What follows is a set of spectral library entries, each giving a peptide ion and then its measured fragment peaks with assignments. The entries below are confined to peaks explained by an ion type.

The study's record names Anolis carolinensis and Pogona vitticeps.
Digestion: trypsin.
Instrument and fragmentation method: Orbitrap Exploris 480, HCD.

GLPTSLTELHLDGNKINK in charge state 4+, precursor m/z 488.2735
110.072;2247 "imm(H)" | 129.103;2211 "y1-H2O" | 130.087;462 "y1-NH3" | 143.118;10000 "a2" | 147.113;625 "y1" |
161.093;435 "int(TS-CO)" | 171.113;4292 "b2" | 173.129;1511 "int(SL-CO)" | 189.088;562 "int(TS)" | 199.108;1265 "int(PT)" |
201.125;440 "int(SL)" | 251.151;533 "int(LH)" | 261.157;1469 "y2" | 268.130;562 "int(PTS-H2O)" | 286.142;363 "int(PTS)" |
374.240;736 "y3" | 445.748;1979 "y16(4+)" | 445.999;1703 "y16(4+) isotope" | 519.787;1371 "y9(2+)" | 576.328;1068 "y10(2+)" |
593.998;1035 "y16(3+)" | 640.853;701 "y11(2+)" | 691.376;2852 "y12(2+)" | 739.409;415 "y13-NH3(2+)" | 747.921;1406 "y13(2+)" |
788.430;861 "y7" | 791.430;1487 "y14(2+)" | 841.962;831 "y15(2+)" | 842.458;1108 "y15(2+) isotope" | 901.520;990 "y8" |
1038.572;586 "y9"
ID confidence: 99%